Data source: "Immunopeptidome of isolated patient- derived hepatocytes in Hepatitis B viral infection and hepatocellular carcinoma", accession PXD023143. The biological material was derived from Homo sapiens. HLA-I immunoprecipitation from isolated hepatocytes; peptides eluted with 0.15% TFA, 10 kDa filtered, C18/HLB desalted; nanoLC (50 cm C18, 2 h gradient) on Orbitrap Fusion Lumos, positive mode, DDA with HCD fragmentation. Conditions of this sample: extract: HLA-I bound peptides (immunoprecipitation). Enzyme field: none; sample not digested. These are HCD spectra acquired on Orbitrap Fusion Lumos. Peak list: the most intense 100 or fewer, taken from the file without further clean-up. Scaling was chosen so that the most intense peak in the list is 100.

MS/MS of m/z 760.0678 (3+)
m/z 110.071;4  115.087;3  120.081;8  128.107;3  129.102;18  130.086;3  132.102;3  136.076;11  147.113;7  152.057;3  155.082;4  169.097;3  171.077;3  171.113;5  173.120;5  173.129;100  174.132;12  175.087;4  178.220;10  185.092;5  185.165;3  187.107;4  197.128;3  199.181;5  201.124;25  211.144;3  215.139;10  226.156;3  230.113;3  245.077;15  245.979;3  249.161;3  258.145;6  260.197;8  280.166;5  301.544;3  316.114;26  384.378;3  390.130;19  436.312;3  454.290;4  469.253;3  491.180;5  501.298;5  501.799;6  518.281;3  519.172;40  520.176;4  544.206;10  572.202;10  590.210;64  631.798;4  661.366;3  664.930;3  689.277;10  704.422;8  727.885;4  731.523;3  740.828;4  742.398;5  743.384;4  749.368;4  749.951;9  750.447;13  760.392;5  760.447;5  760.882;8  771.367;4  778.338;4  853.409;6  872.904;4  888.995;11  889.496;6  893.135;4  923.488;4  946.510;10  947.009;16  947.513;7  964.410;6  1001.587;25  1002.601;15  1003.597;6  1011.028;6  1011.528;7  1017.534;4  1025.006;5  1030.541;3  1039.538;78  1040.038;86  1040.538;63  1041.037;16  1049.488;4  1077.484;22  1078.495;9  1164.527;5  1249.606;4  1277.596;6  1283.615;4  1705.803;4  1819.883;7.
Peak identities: 129.102 -> y_1-H2O; 130.086 -> y_1-NH3; 136.076 -> immonium Y; 147.113 -> y_1; 173.129 -> a_2; 174.132 -> a_2 isotope; 201.124 -> b_2; 258.145 -> b_3; 260.197 -> y_2; 501.298 -> y_9^2; 704.422 -> y_6; 749.951 -> y_13^2; 750.447 -> y_13^2 isotope; 888.995 -> y_15^2; 889.496 -> y_15^2 isotope; 946.510 -> y_16^2; 947.009 -> y_16^2 isotope; 947.513 -> y_16^2 2nd isotope; 1001.587 -> y_9; 1011.028 -> y_17^2; 1011.528 -> y_17^2 isotope; 1030.541 -> y_18-H2O^2; 1039.538 -> y_18^2; 1040.038 -> y_18^2 isotope; 1040.538 -> y_18^2 2nd isotope; 1041.037 -> y_18^2 3rd isotope; 1164.527 -> b_10; 1249.606 -> a_11; 1277.596 -> b_11
Assignment: SIGEDYDERVLPSITTEILK
How sure: 0.99
Also possible: none found
Modified residues: none
Chemical formula: C100H164N24O36
Error: +3.3 ppm
Explained intensity: 53%
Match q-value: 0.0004
Protein's organism: Homo sapiens
Measured neutral mass: 2277.182 Da